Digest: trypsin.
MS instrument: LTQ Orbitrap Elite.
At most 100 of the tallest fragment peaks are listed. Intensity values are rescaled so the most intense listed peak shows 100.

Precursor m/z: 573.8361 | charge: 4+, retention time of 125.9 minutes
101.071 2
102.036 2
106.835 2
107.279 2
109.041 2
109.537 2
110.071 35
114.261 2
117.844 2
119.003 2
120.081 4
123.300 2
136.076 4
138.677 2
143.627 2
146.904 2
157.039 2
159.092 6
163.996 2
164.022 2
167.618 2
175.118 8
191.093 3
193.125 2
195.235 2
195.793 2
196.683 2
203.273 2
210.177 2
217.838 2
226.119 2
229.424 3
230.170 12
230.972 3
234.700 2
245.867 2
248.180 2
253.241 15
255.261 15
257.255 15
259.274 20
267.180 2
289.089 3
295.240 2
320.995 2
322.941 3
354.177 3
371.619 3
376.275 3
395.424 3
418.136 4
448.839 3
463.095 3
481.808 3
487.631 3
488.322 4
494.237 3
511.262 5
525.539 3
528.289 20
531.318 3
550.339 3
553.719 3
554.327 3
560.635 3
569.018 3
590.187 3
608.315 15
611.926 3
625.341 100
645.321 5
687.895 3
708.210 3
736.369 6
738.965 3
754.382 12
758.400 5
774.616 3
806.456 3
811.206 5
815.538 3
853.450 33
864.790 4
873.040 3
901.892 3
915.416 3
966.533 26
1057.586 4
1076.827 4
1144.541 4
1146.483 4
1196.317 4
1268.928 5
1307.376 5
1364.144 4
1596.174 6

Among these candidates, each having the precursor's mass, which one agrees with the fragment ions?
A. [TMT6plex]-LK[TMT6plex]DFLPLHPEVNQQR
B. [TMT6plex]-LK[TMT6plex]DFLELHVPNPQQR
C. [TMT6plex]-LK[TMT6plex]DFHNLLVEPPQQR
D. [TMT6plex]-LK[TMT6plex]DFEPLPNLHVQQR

The answer is [TMT6plex]-LK[TMT6plex]DFHNLLVEPPQQR, option C.

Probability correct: 0.99
Annotation:
- y1, 175.118
- y4, 528.289
- y5, 625.341
- y6, 754.382
- y7, 853.450
- y8, 966.533
- b3, 815.538
- b4 2+, 481.808
- b5 2+, 550.339
- y4-NH3, 511.262
- y5-NH3, 608.315
- y6-H2O, 736.369
- PQ internal, 226.119
- PQQ internal, 354.177
- immonium Q, 101.071
- immonium H, 110.071
- immonium F, 120.081
- tag ion, 230.170